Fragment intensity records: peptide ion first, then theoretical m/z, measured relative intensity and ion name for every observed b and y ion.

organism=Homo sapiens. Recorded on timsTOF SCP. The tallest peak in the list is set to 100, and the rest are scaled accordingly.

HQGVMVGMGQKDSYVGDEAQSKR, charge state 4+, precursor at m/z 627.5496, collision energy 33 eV
266.125	71	b2
295.174	87	y5++
303.214	60	y2
359.696	72	y6++
390.246	100	y3
417.209	83	y7++
422.215	47	b4
445.720	75	y8++
518.305	66	y4
553.255	47	b5
576.786	48	y10++
589.342	57	y5
620.302	85	y11++
634.797	58	b12++
652.324	76	b6
677.815	81	y12++
678.313	80	b13++
709.345	55	b7
718.384	72	y6
759.845	56	b14++
805.892	68	y14++
833.411	64	y7
834.403	69	y15++
840.385	28	b8
890.433	49	y8
895.403	54	b17++
897.407	43	b9
959.925	23	b18++
989.501	52	y9
1025.466	34	b10
1152.564	7	y10
1153.561	23	b11

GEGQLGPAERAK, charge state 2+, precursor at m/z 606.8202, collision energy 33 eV
372.151	46	b4
503.294	9	y4
671.383	100	y6
728.405	26	y7
841.489	37	y8
1026.569	10	y10
1066.528	17	b11

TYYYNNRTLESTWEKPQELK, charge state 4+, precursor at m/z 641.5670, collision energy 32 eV
265.118	63	b2
389.239	44	y3
428.182	52	b3
517.298	56	y4
529.287	100	y8++
614.351	42	y5
659.807	44	b10++
687.849	65	y11++
742.446	54	y6
871.488	52	y7
987.008	57	y16++
1057.568	26	y8